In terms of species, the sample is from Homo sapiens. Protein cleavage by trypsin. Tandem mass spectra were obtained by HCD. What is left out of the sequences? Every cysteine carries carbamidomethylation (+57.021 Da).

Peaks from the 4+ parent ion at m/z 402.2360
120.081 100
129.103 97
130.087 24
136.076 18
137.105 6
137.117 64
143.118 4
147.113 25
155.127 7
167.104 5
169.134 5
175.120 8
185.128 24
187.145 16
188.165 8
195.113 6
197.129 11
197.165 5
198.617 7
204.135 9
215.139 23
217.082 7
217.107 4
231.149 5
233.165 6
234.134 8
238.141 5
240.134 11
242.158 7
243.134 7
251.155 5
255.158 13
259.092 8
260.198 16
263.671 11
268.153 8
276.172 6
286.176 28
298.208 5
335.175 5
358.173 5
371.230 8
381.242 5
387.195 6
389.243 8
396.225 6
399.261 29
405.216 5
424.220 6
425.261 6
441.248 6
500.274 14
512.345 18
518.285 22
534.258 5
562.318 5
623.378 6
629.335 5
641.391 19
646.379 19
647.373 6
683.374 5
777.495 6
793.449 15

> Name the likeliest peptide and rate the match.
* KKSNLELFKEELK, 99%

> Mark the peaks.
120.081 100 F immonium
129.103 97 b2++
130.087 24 y1-NH3
136.076 18 ?
137.105 6 ?
137.117 64 ?
143.118 4 ?
147.113 25 y1
155.127 7 ?
167.104 5 ?
169.134 5 ?
175.120 8 ?
185.128 24 ?
187.145 16 ?
188.165 8 ?
195.113 6 ?
197.129 11 ?
197.165 5 ?
198.617 7 ?
204.135 9 ?
215.139 23 internal LE-CO
217.082 7 ?
217.107 4 ?
231.149 5 ?
233.165 6 ?
234.134 8 ?
238.141 5 ?
240.134 11 ?
242.158 7 ?
243.134 7 internal LE
251.155 5 ?
255.158 13 ?
259.092 8 internal EE
260.198 16 y2
263.671 11 ?
268.153 8 ?
276.172 6 internal FK
286.176 28 ?
298.208 5 ?
335.175 5 ?
358.173 5 ?
371.230 8 y3-H2O
381.242 5 ?
387.195 6 ?
389.243 8 y3
396.225 6 ?
399.261 29 ?
405.216 5 internal FKE
424.220 6 ?
425.261 6 ?
441.248 6 b4-NH3
500.274 14 y4-H2O
512.345 18 ?
518.285 22 y4
534.258 5 internal FKEE
562.318 5 ?
623.378 6 ?
629.335 5 ?
641.391 19 ?
646.379 19 y5
647.373 6 ?
683.374 5 b6-NH3
777.495 6 ?
793.449 15 y6

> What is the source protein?
U2 snRNP-associated SURP motif-containing protein (U2SURP, O15042), residues 200 to 212.

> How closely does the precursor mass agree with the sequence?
+0.7 ppm, based on a calculated m/z of 402.2357.

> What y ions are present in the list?
y1, y2, y3, y4, y5 and y6.

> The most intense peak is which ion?
The annotation at m/z 120.081 is F immonium, which stands for the immonium ion of phenylalanine.